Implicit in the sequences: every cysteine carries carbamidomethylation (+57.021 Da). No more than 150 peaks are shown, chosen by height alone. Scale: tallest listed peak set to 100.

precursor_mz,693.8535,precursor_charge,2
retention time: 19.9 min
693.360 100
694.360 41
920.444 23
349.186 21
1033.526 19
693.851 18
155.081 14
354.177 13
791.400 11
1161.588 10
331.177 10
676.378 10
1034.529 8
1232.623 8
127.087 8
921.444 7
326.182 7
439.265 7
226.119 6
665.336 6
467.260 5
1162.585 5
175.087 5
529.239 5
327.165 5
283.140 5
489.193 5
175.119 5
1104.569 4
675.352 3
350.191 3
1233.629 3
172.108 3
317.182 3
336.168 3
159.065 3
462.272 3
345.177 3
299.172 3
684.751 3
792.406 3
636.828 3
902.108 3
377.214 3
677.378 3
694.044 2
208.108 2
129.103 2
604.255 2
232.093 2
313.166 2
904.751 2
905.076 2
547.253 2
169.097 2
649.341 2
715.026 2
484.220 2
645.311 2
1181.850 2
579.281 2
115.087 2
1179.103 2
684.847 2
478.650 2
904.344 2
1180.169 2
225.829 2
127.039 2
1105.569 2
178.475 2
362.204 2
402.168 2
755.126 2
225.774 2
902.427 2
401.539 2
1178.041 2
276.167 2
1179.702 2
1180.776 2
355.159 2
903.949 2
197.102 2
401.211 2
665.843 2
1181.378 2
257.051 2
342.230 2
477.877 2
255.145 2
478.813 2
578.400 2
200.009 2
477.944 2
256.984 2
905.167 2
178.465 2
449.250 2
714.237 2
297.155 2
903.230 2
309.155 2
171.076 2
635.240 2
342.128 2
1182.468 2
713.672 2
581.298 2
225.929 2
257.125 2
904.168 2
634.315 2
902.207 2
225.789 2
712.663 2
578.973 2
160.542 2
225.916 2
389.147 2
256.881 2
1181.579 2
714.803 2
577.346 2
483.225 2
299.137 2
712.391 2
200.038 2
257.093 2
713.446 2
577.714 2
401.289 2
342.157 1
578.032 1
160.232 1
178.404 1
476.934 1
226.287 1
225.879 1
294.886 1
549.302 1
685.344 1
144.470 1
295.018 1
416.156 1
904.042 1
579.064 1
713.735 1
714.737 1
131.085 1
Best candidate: GPAGAIEDGK(+114.04)TTR
Confidence in the match: 0.99
Mods: a diglycine remnant of ubiquitin on K10 | Calculated mass: 1385.6899 Da | Share of listed intensity explained: 38% | Taxon: Phaffia rhodozyma | Precursor neutral mass: 1385.692 Da | Stretches of unproven order: G9-K10
Explained peaks: 920.444 is y7, 1033.526 is y8, 693.851 is parent^2, 155.081 is b2, 354.177 is b5, 791.400 is y6, 1161.588 is y10, 676.378 is y5, 1034.529 is y8 isotope, 1232.623 is y11, 127.087 is a2, 921.444 is y7 isotope, 326.182 is a5, 439.265 is a6, 226.119 is b3, 665.336 is y12^2, 467.260 is b6, 1162.585 is y10 isotope, 283.140 is b4, 175.119 is y1, 1104.569 is y9, 1233.629 is y11 isotope, 336.168 is b5-H2O, 792.406 is y6 isotope, 377.214 is y3, 677.378 is y5 isotope, 208.108 is b3-H2O, 169.097 is PA internal, 684.847 is parent-H2O^2, 1105.569 is y9 isotope, 902.427 is y7-H2O, 276.167 is y2, 401.211 is GK(+114.04)T internal, 665.843 is y12^2 isotope, 255.145 is a4, 449.250 is b6-H2O, 297.155 is PAGA internal, 581.298 is y10^2, 685.344 is parent-H2O^2 isotope

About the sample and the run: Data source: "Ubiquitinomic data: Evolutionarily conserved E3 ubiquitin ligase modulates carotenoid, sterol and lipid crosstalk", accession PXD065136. Species of origin: Phaffia rhodozyma. Digest: trypsin. MS2 spectra: HCD, acquired on Q Exactive HF-X.